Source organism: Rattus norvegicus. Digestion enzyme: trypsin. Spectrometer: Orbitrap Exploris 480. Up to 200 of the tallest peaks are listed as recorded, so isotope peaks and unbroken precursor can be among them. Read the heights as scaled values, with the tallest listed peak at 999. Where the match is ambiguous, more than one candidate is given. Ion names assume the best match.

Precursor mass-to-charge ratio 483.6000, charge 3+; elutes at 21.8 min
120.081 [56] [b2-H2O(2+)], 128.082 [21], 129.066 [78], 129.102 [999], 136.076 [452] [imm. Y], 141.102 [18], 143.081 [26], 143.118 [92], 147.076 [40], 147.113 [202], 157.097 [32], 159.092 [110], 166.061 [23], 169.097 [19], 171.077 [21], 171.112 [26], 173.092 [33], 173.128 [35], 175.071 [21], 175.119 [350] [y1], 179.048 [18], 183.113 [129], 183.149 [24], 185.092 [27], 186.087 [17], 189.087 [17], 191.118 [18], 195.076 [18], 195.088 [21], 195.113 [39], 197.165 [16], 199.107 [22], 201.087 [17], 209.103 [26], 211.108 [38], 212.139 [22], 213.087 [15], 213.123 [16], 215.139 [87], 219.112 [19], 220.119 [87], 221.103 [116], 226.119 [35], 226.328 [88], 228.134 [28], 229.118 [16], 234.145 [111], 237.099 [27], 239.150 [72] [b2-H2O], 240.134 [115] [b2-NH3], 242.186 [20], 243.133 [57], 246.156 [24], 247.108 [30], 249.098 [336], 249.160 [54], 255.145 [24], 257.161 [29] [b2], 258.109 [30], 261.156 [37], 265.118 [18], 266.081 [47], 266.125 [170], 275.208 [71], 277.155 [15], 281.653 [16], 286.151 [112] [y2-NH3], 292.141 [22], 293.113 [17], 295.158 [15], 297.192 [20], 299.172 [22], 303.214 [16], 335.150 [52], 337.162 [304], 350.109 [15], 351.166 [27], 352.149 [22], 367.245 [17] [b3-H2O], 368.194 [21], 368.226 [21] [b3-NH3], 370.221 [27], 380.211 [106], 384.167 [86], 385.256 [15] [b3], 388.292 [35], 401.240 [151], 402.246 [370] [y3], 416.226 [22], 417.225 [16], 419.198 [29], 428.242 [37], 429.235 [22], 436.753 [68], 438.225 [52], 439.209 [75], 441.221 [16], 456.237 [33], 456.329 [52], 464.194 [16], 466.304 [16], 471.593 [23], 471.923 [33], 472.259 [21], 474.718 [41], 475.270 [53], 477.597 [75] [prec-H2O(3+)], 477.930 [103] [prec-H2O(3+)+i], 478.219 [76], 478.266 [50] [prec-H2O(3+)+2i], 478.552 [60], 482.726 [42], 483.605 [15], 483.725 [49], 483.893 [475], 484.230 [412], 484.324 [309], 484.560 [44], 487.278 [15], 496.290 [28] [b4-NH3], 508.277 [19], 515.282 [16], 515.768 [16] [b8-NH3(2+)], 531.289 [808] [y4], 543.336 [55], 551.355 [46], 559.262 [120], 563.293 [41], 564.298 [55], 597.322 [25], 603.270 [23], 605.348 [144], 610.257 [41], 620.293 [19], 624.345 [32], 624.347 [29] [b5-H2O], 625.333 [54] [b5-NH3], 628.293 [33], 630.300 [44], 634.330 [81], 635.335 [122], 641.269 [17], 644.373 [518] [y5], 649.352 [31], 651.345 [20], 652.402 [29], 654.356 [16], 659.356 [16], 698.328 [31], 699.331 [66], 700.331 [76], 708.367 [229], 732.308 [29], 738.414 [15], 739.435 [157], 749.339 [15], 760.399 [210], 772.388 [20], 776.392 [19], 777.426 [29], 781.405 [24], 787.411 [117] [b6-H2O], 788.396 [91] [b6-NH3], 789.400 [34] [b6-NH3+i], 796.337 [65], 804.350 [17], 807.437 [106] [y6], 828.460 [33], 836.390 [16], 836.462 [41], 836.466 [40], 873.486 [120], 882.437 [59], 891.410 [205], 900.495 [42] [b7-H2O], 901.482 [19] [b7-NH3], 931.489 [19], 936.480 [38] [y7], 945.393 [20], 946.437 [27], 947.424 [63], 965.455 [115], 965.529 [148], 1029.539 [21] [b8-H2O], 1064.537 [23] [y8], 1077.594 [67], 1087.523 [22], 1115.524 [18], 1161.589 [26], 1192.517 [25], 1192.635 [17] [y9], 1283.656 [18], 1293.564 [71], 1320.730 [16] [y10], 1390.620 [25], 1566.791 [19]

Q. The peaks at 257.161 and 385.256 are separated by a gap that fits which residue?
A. The match is lysine (K): gap 128.095, residue mass 128.095.

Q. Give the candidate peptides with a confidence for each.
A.
- QKKQEYLEVQR - very high
Another precursor seems to contribute: EVSTYIKK [z=2] - y1 147.113, b2 229.118, y2 275.208, y3 388.292, y4 551.355, y5 652.402, y6 739.435